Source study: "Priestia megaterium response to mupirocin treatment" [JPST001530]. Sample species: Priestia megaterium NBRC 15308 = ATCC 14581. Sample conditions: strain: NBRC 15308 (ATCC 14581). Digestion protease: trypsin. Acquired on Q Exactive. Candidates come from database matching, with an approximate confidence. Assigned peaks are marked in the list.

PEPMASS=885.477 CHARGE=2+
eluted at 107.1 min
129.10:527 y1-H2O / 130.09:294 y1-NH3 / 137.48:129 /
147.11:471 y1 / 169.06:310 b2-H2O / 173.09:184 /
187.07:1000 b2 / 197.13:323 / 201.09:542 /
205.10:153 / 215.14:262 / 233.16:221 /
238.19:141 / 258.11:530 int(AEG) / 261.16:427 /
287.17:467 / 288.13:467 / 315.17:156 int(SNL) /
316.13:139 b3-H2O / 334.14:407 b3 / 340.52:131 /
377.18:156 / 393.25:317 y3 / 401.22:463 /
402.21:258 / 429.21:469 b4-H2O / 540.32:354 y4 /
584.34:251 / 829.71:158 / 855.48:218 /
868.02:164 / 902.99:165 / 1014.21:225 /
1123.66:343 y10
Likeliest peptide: EGFLAEGIVSNLFFVK [0.90]
Chemical formula: C85H128N18O23; Calculated mass: 1768.9400 Da; Share of listed intensity explained: 49%; Source protein: Aminotransferase class IV family protein (BG04_2371, A0A0B6AID5); Protein positions: 173-188; Neutral mass: 1768.939 Da; Order not shown by the fragments: E1-G2, L4-E6, G7-L12, F14-V15